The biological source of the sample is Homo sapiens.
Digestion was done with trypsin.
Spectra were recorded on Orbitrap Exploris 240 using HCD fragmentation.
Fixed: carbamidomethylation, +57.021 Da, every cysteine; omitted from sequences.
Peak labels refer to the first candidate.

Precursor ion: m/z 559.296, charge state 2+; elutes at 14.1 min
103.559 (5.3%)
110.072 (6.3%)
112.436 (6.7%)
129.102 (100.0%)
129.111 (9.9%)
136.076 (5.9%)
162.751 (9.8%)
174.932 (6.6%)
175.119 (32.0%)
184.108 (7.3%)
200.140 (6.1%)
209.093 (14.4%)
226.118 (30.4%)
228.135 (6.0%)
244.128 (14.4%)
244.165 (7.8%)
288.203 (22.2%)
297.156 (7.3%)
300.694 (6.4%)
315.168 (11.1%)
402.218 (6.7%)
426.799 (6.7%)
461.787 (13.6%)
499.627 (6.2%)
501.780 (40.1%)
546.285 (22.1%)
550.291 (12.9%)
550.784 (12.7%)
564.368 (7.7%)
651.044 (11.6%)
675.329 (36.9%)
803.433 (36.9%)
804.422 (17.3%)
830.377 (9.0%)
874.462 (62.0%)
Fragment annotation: y7 = 874.462 | y8 2+ = 501.780 | y6 = 803.433 | y5 = 675.329 | y1 = 175.119 | b2-H2O = 226.118 | y2 = 288.203 | y4 = 546.285 | b2 = 244.128 | prec-H2O 2+ = 550.291 | prec-NH3 2+ = 550.784 | b3 = 315.168 | b7 = 830.377 | b3-H2O = 297.156 | y6 2+ = 402.218 | int KA = 200.140
Rank 1: DKAKEEELR
Probability: 99%
Mods: none; Chemical formula: C46H80N14O18; Monoisotopic mass: 1116.5775 Da; Bond coverage: 7 of 8; Order not shown by the fragments: none